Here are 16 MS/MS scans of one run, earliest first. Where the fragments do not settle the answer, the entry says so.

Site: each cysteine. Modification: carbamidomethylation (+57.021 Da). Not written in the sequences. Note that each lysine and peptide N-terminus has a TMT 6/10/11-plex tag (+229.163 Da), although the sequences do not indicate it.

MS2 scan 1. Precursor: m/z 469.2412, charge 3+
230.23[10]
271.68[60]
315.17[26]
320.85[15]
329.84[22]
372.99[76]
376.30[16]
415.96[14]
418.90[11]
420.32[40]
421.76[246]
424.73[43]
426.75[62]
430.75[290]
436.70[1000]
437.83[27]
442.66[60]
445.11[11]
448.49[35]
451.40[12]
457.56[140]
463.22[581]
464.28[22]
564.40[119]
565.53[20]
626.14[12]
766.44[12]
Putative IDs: {"RSS[Phospho]SDTSK": 0.50, "RS[Phospho]SSDTSK": 0.45}
The site of the modification is ambiguous.
Source protein: Synaptotagmin-17 (Syt17, Q920M7)
Peaks accounted for under the best match: 463.22 = y2, 564.40 = y3, 766.44 = y5, 421.76 = b5++, 271.68 = b3-H3PO4++, 315.17 = b4-H3PO4++, 372.99 = b5-H3PO4++, 436.70 = precursor-H3PO4+++, 464.28 = y2 M+1, 565.53 = y3 M+1

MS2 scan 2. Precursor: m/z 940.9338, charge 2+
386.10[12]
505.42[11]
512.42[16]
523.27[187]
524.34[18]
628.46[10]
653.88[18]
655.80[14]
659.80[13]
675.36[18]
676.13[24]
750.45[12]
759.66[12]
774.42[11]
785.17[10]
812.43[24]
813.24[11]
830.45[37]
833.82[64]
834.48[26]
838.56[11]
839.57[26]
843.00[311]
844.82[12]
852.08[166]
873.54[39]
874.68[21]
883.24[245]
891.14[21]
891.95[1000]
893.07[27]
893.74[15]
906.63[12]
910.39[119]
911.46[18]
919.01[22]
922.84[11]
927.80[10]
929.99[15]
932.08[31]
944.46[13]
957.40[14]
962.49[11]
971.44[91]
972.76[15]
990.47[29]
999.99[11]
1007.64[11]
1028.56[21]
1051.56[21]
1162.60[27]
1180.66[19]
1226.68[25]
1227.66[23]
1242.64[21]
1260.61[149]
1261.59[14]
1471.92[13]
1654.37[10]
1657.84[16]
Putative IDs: {"RGS[Phospho]SAAAPPSS[Phospho]PPPGR": 0.60, "RGSS[Phospho]AAAPPSS[Phospho]PPPGR": 0.25, "other": 0.15}
The site of the modification is ambiguous.
Source protein: Serine/threonine-protein kinase 32C (Stk32c, Q8QZV4)
Peaks accounted for under the best match: 523.27 = y5, 971.44 = y9, 839.57 = b6, 910.39 = b7, 873.54 = y9-H3PO4, 944.46 = y10-H3PO4, 512.42 = b3-H3PO4, 812.43 = b7-H3PO4, 990.47 = b8-NH3, 1260.61 = b11-H3PO4, 891.95 = precursor-H3PO4++, 932.08 = precursor-H2O++, 524.34 = y5 M+1, 813.24 = b7-H3PO4 M+1, 874.68 = y9-H3PO4 M+1, 911.46 = b7 M+1, 1261.59 = b11-H3PO4 M+1

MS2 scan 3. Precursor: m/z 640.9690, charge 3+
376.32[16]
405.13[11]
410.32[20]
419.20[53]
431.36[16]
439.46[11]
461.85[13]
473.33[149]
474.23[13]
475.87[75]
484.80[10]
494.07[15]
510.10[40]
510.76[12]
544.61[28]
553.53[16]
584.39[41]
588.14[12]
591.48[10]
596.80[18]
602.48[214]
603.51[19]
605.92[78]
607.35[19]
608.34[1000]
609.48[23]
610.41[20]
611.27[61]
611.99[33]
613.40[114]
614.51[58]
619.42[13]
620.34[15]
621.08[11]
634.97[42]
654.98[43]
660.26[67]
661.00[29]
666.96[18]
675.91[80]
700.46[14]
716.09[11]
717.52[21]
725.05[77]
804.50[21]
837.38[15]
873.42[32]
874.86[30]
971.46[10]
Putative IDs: {"MHDSHLS[Phospho]SDEPK": 0.90, "MHDSHLSS[Phospho]DEPK": 0.05}
The site of the modification is ambiguous.
Error: -0.1 ppm
Intensity explained: 74%
Source protein: Excitatory amino acid transporter 2 (Slc1a2, P43006)
Peaks accounted for under the best match: 473.33 = y2, 602.48 = y3, 717.52 = y4, 804.50 = y5, 654.98 = y9++, 613.40 = b3, 419.20 = b5++, 475.87 = b6++, 660.26 = b9++, 584.39 = y3-H2O, 605.92 = y9-H3PO4++, 675.91 = b10-H3PO4++, 608.34 = precursor-H3PO4+++, 474.23 = y2 M+1, 603.51 = y3 M+1, 614.51 = b3 M+1

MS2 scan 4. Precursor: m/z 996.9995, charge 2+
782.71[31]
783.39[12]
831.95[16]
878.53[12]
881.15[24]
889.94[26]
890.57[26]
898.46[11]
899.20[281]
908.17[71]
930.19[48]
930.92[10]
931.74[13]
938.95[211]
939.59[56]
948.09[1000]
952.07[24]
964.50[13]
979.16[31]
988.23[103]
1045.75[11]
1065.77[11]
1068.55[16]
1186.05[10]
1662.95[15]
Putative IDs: {"TPLS[Phospho]NSRSS[Phospho]LNAK": 0.25, "TPLS[Phospho]NSRS[Phospho]SLNAK": 0.20, "TPLSNS[Phospho]RSS[Phospho]LNAK": 0.15, "TPLSNS[Phospho]RS[Phospho]SLNAK": 0.15, "other": 0.25}
The site of the modification is ambiguous.
Peaks accounted for under the best match: 948.09 = precursor-H3PO4++, 988.23 = precursor-H2O++

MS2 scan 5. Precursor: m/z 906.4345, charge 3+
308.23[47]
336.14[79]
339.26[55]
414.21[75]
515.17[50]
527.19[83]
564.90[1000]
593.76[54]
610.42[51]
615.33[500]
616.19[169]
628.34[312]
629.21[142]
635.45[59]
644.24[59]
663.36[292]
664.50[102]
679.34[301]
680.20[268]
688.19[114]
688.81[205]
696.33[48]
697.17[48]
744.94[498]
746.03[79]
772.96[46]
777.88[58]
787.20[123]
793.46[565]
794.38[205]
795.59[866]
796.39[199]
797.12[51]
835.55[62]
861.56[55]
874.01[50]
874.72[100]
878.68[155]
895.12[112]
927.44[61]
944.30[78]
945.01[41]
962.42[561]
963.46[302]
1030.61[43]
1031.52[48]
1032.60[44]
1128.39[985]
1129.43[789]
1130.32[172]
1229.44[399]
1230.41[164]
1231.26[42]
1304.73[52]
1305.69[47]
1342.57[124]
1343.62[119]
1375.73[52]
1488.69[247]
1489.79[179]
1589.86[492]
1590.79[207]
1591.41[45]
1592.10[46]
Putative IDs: {"SGTSTPTTPGSTAITPGT[Phospho]PPSYSSR": 0.90}
Error: +0.8 ppm
Intensity explained: 75%
Source protein: Microtubule-associated protein 2 (Map2, P20357)
Peaks accounted for: 696.33 = y6, 793.46 = y7, 1128.39 = y10, 564.90 = y10++, 1229.44 = y11, 615.33 = y11++, 1342.57 = y12, 878.68 = y17++, 663.36 = b5, 962.42 = b8, 1304.73 = b12, 1375.73 = b13, 688.81 = b13++, 1488.69 = b14, 744.94 = b14++, 1589.86 = b15, 795.59 = b15++, 679.34 = b13-H2O++, 664.50 = b5 M+1, 794.38 = y7 M+1, 963.46 = b8 M+1, 1129.43 = y10 M+1, 1230.41 = y11 M+1, 1305.69 = b12 M+1, 1343.62 = y12 M+1, 1489.79 = b14 M+1, 1590.79 = b15 M+1

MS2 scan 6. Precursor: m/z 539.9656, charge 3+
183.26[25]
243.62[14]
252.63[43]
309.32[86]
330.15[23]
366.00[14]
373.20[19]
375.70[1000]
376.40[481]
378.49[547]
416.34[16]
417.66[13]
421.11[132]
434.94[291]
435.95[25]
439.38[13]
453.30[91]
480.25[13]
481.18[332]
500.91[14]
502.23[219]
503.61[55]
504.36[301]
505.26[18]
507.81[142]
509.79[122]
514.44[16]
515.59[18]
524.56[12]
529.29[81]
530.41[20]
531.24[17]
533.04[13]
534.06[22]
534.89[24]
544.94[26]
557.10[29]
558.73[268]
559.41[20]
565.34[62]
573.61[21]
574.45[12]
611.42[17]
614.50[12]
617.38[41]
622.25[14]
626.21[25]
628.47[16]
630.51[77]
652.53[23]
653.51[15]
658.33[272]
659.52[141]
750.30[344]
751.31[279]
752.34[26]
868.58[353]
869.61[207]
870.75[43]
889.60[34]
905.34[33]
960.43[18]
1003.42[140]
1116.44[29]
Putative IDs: {"SVIEPLPVT[Phospho]PTR": 0.90, "SVIEPLPVTPT[Phospho]R": 0.05}
The site of the modification is ambiguous.
Error: +0.5 ppm
Intensity explained: 53%
Source protein: Serine/threonine-protein kinase PAK 1 (Pak1, O88643)
Peaks accounted for under the best match: 750.30 = y6, 375.70 = y6++, 960.43 = y8, 481.18 = y8++, 529.29 = b3, 658.33 = b4, 378.49 = b5++, 868.58 = b6, 434.94 = b6++, 534.06 = precursor-H2O+++, 530.41 = b3 M+1, 659.52 = b4 M+1, 869.61 = b6 M+1

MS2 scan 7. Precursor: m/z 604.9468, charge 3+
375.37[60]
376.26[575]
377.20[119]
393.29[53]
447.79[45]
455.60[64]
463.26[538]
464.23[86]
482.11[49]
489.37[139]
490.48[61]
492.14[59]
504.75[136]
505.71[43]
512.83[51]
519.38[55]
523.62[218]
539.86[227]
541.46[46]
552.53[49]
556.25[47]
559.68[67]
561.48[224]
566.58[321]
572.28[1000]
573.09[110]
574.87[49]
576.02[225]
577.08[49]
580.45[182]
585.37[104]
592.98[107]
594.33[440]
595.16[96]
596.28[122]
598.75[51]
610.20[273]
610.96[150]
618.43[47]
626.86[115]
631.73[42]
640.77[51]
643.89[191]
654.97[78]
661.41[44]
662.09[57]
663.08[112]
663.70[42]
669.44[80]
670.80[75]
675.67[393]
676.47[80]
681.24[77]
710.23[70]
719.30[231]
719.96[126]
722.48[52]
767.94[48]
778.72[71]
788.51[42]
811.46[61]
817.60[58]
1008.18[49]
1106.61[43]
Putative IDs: {"S[Phospho]PSTES[Phospho]QLMSK": 0.50, "SPS[Phospho]TES[Phospho]QLMSK": 0.15, "S[Phospho]PST[Phospho]ESQLMSK": 0.15, "S[Phospho]PS[Phospho]TESQLMSK": 0.10, "other": 0.10}
The site of the modification is ambiguous.
Source protein: Beta-adducin (Add2, Q9QYB8)
Peaks accounted for under the best match: 376.26 = y1, 463.26 = y2, 594.33 = y3, 566.58 = y7++, 811.46 = b5, 610.20 = b8++, 675.67 = b9++, 719.30 = b10++, 504.75 = b7-H3PO4++, 561.48 = b8-H3PO4++, 626.86 = b9-H3PO4++, 572.28 = precursor-H3PO4+++, 377.20 = y1 M+1, 464.23 = y2 M+1, 595.16 = y3 M+1

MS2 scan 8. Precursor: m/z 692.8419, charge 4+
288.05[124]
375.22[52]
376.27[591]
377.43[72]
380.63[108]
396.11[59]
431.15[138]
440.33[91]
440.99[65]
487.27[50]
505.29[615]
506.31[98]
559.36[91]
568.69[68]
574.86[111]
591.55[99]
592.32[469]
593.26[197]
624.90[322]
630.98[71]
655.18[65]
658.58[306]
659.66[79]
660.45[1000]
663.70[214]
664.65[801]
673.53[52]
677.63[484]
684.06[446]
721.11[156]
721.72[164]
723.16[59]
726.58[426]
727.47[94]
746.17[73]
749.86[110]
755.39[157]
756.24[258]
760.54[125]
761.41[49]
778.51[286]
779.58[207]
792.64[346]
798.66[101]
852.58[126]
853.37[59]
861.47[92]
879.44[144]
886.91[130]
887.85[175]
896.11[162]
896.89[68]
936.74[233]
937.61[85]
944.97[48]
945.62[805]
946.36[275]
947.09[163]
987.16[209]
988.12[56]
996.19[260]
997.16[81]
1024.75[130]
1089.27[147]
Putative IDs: {"GFKS[Phospho]PPCEDFSVTGESEK": 0.90, "GFKSPPCEDFS[Phospho]VTGESEK": 0.05}
The site of the modification is ambiguous.
Error: +0.0 ppm
Intensity explained: 43%
Source protein: Microtubule-associated protein 1A (Map1a, Q9QYR6)
Peaks accounted for under the best match: 376.27 = y1, 505.29 = y2, 592.32 = y3, 778.51 = y5, 879.44 = y6, 440.33 = y6++, 664.65 = y10++, 852.58 = b10++, 896.11 = b11++, 945.62 = b12++, 996.19 = b13++, 1024.75 = b14++, 1089.27 = b15++, 487.27 = y2-H2O, 861.47 = y6-H2O, 886.91 = b11-H2O++, 947.09 = b13-H3PO4++, 987.16 = b13-H2O++, 377.43 = y1 M+1, 506.31 = y2 M+1, 593.26 = y3 M+1

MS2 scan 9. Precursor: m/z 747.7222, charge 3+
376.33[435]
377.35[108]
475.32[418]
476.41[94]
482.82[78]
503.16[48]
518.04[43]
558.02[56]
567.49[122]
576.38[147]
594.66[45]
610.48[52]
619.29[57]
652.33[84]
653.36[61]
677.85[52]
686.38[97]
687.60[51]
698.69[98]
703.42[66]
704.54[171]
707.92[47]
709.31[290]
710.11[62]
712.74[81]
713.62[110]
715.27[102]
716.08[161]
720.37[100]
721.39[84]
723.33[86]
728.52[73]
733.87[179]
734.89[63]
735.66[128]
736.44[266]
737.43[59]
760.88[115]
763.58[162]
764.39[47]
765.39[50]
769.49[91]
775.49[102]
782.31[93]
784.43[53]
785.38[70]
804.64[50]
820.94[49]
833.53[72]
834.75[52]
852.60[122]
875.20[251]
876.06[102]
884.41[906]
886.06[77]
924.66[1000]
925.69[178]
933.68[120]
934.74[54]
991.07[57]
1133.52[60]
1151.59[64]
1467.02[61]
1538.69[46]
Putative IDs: {"GQGTAS[Phospho]PGSVSDLAQTVK": 0.55, "GQGT[Phospho]ASPGSVSDLAQTVK": 0.30}
The site of the modification is ambiguous.
Source protein: Adenylate cyclase type 9 (Adcy9, P51830)
Peaks accounted for under the best match: 376.33 = y1, 475.32 = y2, 576.38 = y3, 704.54 = y4, 775.49 = y5, 716.08 = y12++, 1151.59 = b10, 733.87 = b13++, 769.49 = b14++, 833.53 = b15++, 933.68 = b17++, 686.38 = y4-H2O, 1133.52 = b10-H2O, 567.49 = b10-H2O++, 720.37 = b14-H3PO4++, 784.43 = b15-H3PO4++, 875.20 = b16-H2O++, 924.66 = b17-H2O++, 715.27 = precursor-H3PO4+++, 377.35 = y1 M+1, 476.41 = y2 M+1

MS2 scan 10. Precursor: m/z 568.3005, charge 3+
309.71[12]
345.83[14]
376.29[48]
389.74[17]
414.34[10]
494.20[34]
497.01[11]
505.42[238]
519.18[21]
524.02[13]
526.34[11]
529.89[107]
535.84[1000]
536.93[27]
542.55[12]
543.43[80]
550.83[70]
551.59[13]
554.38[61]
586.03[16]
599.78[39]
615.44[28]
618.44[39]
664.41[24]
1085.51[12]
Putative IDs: {"LSLS[Phospho]TNCIEK": 0.50, "LSLST[Phospho]NCIEK": 0.30, "LS[Phospho]LSTNCIEK": 0.15}
The site of the modification is ambiguous.
Source protein: Dynein axonemal light chain 1 (Dnal1, Q05A62)
Peaks accounted for under the best match: 376.29 = y1, 505.42 = y2, 618.44 = y3, 543.43 = b3, 1085.51 = b7, 599.78 = b8++, 664.41 = b9++, 494.20 = b7-H3PO4++, 550.83 = b8-H3PO4++, 615.44 = b9-H3PO4++, 535.84 = precursor-H3PO4+++

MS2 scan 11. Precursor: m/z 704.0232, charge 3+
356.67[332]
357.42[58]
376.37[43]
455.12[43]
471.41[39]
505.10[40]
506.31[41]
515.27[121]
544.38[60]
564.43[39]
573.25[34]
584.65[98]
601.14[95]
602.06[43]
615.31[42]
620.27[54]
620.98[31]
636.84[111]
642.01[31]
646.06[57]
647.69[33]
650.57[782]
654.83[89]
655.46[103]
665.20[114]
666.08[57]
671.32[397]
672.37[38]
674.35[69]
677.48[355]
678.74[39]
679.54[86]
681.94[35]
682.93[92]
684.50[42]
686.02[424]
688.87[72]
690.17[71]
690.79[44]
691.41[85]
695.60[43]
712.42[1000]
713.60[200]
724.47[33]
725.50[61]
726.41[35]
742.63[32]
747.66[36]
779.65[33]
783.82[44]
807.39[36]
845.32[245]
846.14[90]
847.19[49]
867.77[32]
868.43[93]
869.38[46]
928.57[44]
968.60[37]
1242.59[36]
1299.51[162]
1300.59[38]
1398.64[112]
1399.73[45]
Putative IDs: {"LSQMGVT[Phospho]TDGVPAQQLR": 0.60, "LSQMGVTT[Phospho]DGVPAQQLR": 0.35}
The site of the modification is ambiguous.
Source protein: Ras/Rap GTPase-activating protein SynGAP (Syngap1, F6SEU4)
Peaks accounted for under the best match: 544.38 = y4, 615.31 = y5, 712.42 = y6, 356.67 = y6++, 868.43 = y8, 682.93 = y12++, 845.32 = b6, 1242.59 = b9, 1299.51 = b10, 650.57 = b10++, 1398.64 = b11, 783.82 = b13++, 968.60 = b16++, 928.57 = b7-H3PO4, 515.27 = b8-H3PO4++, 601.14 = b10-H3PO4++, 690.79 = b11-H2O++, 671.32 = precursor-H3PO4+++, 713.60 = y6 M+1, 846.14 = b6 M+1, 869.38 = y8 M+1, 1399.73 = b11 M+1

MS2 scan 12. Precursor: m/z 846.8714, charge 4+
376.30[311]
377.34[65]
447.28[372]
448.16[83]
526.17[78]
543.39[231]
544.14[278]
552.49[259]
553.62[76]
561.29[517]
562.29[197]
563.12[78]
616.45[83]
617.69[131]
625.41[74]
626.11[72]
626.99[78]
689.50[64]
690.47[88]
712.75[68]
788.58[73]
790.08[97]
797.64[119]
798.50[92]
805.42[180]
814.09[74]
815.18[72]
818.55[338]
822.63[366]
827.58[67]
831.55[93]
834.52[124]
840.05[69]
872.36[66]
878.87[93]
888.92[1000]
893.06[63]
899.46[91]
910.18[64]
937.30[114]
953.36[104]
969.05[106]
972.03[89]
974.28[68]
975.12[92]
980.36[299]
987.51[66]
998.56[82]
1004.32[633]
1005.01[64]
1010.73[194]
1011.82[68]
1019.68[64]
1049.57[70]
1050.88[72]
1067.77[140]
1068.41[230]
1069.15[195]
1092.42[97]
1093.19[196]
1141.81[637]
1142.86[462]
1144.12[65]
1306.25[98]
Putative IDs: {"M[Oxidation]GQAGSTIS[Phospho]NS[Phospho]HAQPFDFPDDSQNAK": 0.25, "M[Oxidation]GQAGS[Phospho]TISNS[Phospho]HAQPFDFPDDSQNAK": 0.20, "M[Oxidation]GQAGS[Phospho]TIS[Phospho]NSHAQPFDFPDDSQNAK": 0.20, "M[Oxidation]GQAGST[Phospho]ISNS[Phospho]HAQPFDFPDDSQNAK": 0.10, "other": 0.25}
The site of the modification is ambiguous.
Peaks accounted for under the best match: 376.30 = y1, 447.28 = y2, 561.29 = y3, 689.50 = y4, 552.49 = y8++, 805.42 = y12++, 690.47 = b5, 937.30 = b15++, 1010.73 = b16++, 1068.41 = b17++, 1141.81 = b18++, 1092.42 = b18-H3PO4++, 822.63 = precursor-H3PO4++++, 448.16 = y2 M+1

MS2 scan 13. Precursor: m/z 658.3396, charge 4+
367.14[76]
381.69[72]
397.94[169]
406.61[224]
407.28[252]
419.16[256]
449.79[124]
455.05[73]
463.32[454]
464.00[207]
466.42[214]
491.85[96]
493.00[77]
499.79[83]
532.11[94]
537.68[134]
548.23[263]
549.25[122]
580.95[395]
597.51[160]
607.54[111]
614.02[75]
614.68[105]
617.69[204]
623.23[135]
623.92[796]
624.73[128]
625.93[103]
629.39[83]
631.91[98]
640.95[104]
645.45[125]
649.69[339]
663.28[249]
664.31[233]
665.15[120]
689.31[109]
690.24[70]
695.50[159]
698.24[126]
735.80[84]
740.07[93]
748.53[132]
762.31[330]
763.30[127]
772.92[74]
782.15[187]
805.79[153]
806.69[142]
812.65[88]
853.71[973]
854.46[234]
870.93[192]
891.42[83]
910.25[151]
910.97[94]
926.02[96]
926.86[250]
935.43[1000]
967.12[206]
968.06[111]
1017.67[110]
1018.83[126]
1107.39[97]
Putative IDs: {"EPIEILPNVCYTACAT[Phospho]LK": 0.30, "EPIEILPNVCYT[Phospho]ACATLK": 0.15, "EPIEILPNVCY[Phospho]TACATLK": 0.15, "other": 0.40}
The site of the modification is ambiguous.
Peaks accounted for under the best match: 748.53 = y10++, 853.71 = y12++, 967.12 = y14++, 649.69 = y9-H3PO4++, 698.24 = b4 or b10++

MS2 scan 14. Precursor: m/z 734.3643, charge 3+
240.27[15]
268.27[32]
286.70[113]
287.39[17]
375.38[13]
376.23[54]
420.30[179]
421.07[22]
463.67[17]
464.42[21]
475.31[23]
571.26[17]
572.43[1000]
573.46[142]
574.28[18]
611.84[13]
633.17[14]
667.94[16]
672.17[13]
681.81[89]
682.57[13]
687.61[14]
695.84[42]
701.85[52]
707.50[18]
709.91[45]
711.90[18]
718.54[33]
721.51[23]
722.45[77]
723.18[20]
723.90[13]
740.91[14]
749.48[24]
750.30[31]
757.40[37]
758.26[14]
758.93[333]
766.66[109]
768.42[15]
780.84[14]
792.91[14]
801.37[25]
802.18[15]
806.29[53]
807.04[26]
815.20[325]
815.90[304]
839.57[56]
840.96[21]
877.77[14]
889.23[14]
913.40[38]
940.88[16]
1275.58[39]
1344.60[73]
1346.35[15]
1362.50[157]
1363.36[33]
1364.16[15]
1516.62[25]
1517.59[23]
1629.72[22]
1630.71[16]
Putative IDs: {"FSIGS[Phospho]DEDDSPGLPVK": 0.80, "FS[Phospho]IGSDEDDSPGLPVK": 0.10, "FSIGSDEDDS[Phospho]PGLPVK": 0.05}
The site of the modification is ambiguous.
Source protein: Anion exchange protein 3 (Slc4a3, P16283)
Peaks accounted for under the best match: 376.23 = y1, 475.31 = y2, 572.43 = y3, 286.70 = y3++, 839.57 = y6, 420.30 = y6++, 464.42 = b2, 801.37 = b5, 1275.58 = b9, 1362.50 = b10, 1516.62 = b12, 758.93 = b12++, 1629.72 = b13, 1344.60 = b10-H2O, 721.51 = b11-H2O++, 709.91 = b12-H3PO4++, 766.66 = b13-H3PO4++, 806.29 = b13-H2O++, 815.20 = b13++ or b14-H3PO4++, 573.46 = y3 M+1, 802.18 = b5 M+1, 1363.36 = b10 M+1, 1517.59 = b12 M+1, 1630.71 = b13 M+1

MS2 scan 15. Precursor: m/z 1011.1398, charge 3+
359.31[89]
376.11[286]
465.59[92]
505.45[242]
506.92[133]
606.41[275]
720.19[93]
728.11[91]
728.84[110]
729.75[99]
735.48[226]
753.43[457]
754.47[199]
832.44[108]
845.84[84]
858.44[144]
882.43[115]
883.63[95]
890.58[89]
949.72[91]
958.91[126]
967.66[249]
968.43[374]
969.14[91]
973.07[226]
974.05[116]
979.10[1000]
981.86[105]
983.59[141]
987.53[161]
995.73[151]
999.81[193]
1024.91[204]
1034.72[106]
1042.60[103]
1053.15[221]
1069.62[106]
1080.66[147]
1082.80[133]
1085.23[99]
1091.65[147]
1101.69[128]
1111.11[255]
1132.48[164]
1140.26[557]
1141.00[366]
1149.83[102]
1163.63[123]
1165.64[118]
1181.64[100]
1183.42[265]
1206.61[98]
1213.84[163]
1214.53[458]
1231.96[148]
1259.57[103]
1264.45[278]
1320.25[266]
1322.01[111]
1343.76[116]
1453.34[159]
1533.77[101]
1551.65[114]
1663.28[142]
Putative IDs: {"EPSGQPEDS[Phospho]PEAETSTLDVFTEK": 0.85, "EPSGQPEDSPEAET[Phospho]STLDVFTEK": 0.05}
The site of the modification is ambiguous.
Error: -0.8 ppm
Intensity explained: 33%
Source protein: Phosphofurin acidic cluster sorting protein 2 (Pacs2, Q3V3Q7)
Peaks accounted for under the best match: 376.11 = y1, 505.45 = y2, 606.41 = y3, 753.43 = y4, 967.66 = y6, 1080.66 = y7, 1181.64 = y8, 981.86 = y15++, 1069.62 = b8, 1533.77 = b12, 882.43 = b14++, 1140.26 = b19++, 1213.84 = b20++, 1264.45 = b21++, 735.48 = y4-H2O, 1163.63 = y8-H2O, 359.31 = b1 or y1-NH3, 754.47 = y4 M+1

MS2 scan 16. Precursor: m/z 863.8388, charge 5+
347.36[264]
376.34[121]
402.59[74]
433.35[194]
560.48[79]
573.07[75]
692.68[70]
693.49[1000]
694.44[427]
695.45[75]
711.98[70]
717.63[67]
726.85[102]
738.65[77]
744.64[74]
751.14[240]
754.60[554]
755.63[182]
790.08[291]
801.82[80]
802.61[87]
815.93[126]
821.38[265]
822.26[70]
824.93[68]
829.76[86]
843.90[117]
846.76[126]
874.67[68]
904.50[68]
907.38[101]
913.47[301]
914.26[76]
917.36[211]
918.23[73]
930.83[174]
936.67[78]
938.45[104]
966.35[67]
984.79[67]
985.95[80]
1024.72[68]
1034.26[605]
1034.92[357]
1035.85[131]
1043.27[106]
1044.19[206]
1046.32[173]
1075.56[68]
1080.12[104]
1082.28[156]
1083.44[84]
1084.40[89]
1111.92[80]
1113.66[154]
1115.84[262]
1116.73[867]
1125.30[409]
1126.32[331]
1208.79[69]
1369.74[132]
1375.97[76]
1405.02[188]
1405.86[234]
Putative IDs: {"ENIWDGVTTKTFCGT[Phospho]PDYIAPEIIAYQPYGK": 0.40, "ENIWDGVTTKT[Phospho]FCGTPDYIAPEIIAYQPYGK": 0.20, "ENIWDGVTT[Phospho]KTFCGTPDYIAPEIIAYQPYGK": 0.10, "ENIWDGVT[Phospho]TKTFCGTPDYIAPEIIAYQPYGK": 0.10, "other": 0.20}
The site of the modification is ambiguous.
Source protein: Protein kinase C beta type (Prkcb, P68404)
Peaks accounted for under the best match: 376.34 = y1, 433.35 = y2, 693.49 = y4, 347.36 = y4++, 821.38 = y5, 984.79 = y6, 754.60 = y11++, 790.08 = y12++, 846.76 = y13++, 985.95 = y15++, 1034.26 = y16++, 1034.92 = b14++, 1405.02 = b20++, 1075.56 = y17-H3PO4++, 694.44 = y4 M+1, 822.26 = y5 M+1

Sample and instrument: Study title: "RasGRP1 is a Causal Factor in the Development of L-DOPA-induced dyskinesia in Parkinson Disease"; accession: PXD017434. Sample species: Mus musculus. Digestion was done with trypsin. Setup: Orbitrap Fusion, CID. Expect fragment mass errors of up to 0.5 m/z.